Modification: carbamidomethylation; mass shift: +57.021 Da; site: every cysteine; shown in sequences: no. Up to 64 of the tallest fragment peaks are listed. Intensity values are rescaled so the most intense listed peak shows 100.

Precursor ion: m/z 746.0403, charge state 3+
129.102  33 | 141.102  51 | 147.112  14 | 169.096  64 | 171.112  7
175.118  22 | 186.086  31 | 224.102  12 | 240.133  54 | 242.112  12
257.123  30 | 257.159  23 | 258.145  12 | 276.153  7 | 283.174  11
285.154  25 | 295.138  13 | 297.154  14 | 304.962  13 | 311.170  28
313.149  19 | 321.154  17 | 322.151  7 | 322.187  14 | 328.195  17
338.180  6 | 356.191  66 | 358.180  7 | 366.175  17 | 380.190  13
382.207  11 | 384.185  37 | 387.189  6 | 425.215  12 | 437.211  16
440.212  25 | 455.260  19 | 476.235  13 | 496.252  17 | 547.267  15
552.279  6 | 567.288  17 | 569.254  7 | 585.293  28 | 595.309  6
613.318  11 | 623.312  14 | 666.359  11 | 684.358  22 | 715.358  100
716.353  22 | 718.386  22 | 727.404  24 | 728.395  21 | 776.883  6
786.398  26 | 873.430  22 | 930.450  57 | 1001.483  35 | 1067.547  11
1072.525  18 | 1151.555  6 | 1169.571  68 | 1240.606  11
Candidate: GGAVAVSAAPGSAAPAAGSAPAAAEEK 99%
Mods: none; Theoretical neutral mass: 2235.1131 Da; Mass error: -6.3 ppm; Matched intensity: 77%; Observed mass: 2235.099 Da; Peptide ends: one end was not made by the enzyme; Order not shown by the fragments: G1-A3, S7-A8, P10-A13, P21-A22, A24-E25
Ion assignments:
129.102  33 y1-H2O | 141.102  51 int AP-CO | 147.112  14 y1 | 169.096  64 int AP | 171.112  7 int AV
175.118  22 unassigned | 186.086  31 b3 | 224.102  12 int PGS-H2O | 240.133  54 int AAP | 242.112  12 int PGS
257.123  30 unassigned | 257.159  23 a4 | 258.145  12 y2-H2O | 276.153  7 y2 | 283.174  11 unassigned
285.154  25 b4 | 295.138  13 unassigned | 297.154  14 int AAPG | 304.962  13 unassigned | 311.170  28 int AAPA
313.149  19 int APGS | 321.154  17 unassigned | 322.151  7 unassigned | 322.187  14 unassigned | 328.195  17 a5
338.180  6 b5-H2O | 356.191  66 b5 | 358.180  7 y7^2+ | 366.175  17 unassigned | 380.190  13 unassigned
382.207  11 unassigned | 384.185  37 int PGSAA | 387.189  6 y3-H2O | 425.215  12 unassigned | 437.211  16 y9^2+
440.212  25 int PAAAE | 455.260  19 b6 | 476.235  13 y4 | 496.252  17 unassigned | 547.267  15 y5
552.279  6 unassigned | 567.288  17 unassigned | 569.254  7 int PAAAEE | 585.293  28 y13^2+ | 595.309  6 b8-H2O
613.318  11 b8 | 623.312  14 unassigned | 666.359  11 b9-H2O | 684.358  22 b9 | 715.358  100 y7
716.353  22 unassigned | 718.386  22 unassigned | 727.404  24 unassigned | 728.395  21 unassigned | 776.883  6 y18^2+
786.398  26 y8 | 873.430  22 y9 | 930.450  57 y10 | 1001.483  35 y11 | 1067.547  11 b14
1072.525  18 y12 | 1151.555  6 y13-H2O | 1169.571  68 y13 | 1240.606  11 y14

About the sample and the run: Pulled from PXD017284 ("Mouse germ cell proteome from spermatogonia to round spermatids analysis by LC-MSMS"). Organism: Mus musculus. Experimental condition: material: male germ cells; fraction: fraction 2. Proteolysis was carried out with trypsin. Run on Q Exactive HF, fragmented with HCD.